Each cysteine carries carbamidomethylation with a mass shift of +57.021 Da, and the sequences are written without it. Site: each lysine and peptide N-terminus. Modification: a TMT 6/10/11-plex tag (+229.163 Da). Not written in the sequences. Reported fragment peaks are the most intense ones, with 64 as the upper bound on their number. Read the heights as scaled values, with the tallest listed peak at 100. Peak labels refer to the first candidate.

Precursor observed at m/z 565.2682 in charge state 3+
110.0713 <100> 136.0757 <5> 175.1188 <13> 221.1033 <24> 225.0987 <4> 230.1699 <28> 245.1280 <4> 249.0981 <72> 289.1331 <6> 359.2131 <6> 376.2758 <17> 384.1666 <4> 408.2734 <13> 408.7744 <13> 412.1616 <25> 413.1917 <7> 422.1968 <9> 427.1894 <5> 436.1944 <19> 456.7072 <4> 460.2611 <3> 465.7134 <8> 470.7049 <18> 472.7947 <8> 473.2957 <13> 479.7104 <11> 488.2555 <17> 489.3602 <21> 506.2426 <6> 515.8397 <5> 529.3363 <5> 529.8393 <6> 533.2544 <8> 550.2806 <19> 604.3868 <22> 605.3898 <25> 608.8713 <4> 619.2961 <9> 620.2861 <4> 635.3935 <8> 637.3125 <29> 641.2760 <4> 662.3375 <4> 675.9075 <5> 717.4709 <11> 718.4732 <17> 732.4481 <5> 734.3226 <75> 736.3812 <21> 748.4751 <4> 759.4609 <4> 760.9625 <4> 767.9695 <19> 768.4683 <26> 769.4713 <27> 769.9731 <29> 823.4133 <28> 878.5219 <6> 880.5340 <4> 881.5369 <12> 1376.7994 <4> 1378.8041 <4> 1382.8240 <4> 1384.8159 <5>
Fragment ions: y(1) +R at 175.12, y(4) +PFM at 550.28, y(5) +S at 637.31, y(6) +V at 736.38, y(7) +S at 823.41, b(1) +E at 359.21, b(2) +E at 488.26, b(3) +M at 619.30, b(4) +D at 734.32, b(5)++ +H at 436.19, b(6)++ +S at 479.71, y(2)-NH3 at 289.13, y(4)-NH3 at 533.25, y(5)-NH3 at 620.29, b(5)-H2O++ at 427.19, b(6)-H2O++ at 470.70, a(2) at 460.26, int. HS at 225.10, int. PF at 245.13, imm(H) at 110.07, tag ion at 230.17
Leading candidate: EEMDHSVSPFMR
How sure: 99%
Formula: C69[13C]4H113N18[15N]O23S2
Cleavages seen: 9 of 11
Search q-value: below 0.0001
Taxon: Mus musculus
Neutral mass: 1692.783 Da

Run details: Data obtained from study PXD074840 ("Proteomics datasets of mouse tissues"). The sample comes from Mus musculus. Digestion of the proteins employed trypsin. Instrument and fragmentation method: Orbitrap Exploris 240, HCD.